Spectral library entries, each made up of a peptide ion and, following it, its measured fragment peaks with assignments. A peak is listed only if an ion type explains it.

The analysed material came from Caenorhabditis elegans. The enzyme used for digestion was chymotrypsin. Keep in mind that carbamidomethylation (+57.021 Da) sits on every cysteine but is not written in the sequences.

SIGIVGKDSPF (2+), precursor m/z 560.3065
919.4900,16 y9
901.4775,3 y9-H2O
862.4676,2 y8
857.4745,4 b9
770.4425,1 b8
749.3834,24 y7
731.3732,4 y7-H2O
650.3156,23 y6
632.3061,2 y6-H2O
593.2946,5 y5
447.1871,1 y4-H2O
400.2198,9 internal VGKD
388.1834,10 internal GKDS
375.1970,2 y7(2+)
371.2296,5 b4
353.2188,2 b4-H2O
350.1718,6 y3
343.2347,9 a4
331.1620,3 internal KDS
327.2033,1 internal GIVG
301.1512,3 internal GKD
285.1926,5 internal VGK
270.1818,3 internal GIV
263.1396,22 y2
258.1452,35 b3
244.1295,1 internal KD
201.1237,27 b2
186.1239,10 internal GK
185.0924,2 internal SP
173.1287,100 a2
171.1131,6 internal IG
166.0867,1 y1
143.1181,13 internal IG-CO
120.0809,2 F immonium
Assignment confidence: 99%